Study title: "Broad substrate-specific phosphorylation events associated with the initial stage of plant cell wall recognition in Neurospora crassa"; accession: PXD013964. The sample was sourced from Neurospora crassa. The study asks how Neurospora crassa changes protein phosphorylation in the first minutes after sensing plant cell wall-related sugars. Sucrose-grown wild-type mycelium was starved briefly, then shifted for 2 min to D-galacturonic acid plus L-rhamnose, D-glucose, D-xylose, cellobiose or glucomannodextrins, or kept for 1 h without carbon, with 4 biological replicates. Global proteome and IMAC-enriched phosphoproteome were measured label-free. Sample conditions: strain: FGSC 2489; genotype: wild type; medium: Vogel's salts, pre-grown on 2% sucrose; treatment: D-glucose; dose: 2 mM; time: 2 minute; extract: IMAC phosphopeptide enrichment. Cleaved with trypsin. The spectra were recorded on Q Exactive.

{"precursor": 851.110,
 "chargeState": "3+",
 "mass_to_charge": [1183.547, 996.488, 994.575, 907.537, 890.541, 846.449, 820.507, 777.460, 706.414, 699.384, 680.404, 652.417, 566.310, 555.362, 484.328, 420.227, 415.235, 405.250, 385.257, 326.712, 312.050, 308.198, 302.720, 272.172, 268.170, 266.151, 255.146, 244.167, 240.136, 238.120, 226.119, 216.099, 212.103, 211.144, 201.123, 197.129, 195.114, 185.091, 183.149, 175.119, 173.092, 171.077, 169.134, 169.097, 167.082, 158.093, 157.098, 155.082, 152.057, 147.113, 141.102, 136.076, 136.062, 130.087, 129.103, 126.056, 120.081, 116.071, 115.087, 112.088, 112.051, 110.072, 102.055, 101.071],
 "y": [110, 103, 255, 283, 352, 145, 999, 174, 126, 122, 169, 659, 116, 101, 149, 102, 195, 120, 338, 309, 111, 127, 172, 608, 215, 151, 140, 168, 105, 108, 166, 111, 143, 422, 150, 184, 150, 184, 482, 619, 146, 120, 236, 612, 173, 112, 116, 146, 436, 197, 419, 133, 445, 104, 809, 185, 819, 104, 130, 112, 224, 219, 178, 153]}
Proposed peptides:
  IPPPLSTIAPSTSNT(ph)SSPAPAVIPR: very weak, 30%
  IPPPLSTIAPSTS(ph)NTSSPAPAVIPR: very weak, 30%
  IPPPLSTIAPS(ph)TSNTSSPAPAVIPR: very weak, 20%
  IPPPLSTIAPST(ph)SNTSSPAPAVIPR: very weak, 10%
Source protein: R3H domain-containing protein (NCU01019, Q1K8D1) | Location: 346-370 | Taxon: Neurospora crassa | Neutral mass: 2550.308 Da
Labelled peaks (best match): 112.09 imm(R-NH3), 158.09 y1-NH3, 175.12 y1, 183.15 a2, 211.14 b2, 240.14 int. APA, 255.15 y2-NH3, 266.15 int. PAP, 272.17 y2, 308.20 b3, 326.71 y6++, 385.26 y3, 405.25 b4, 484.33 y4, 555.36 y5, 652.42 y6, 706.41 b7, 820.51 y8, 890.54 b9, 907.54 y9, 994.58 y10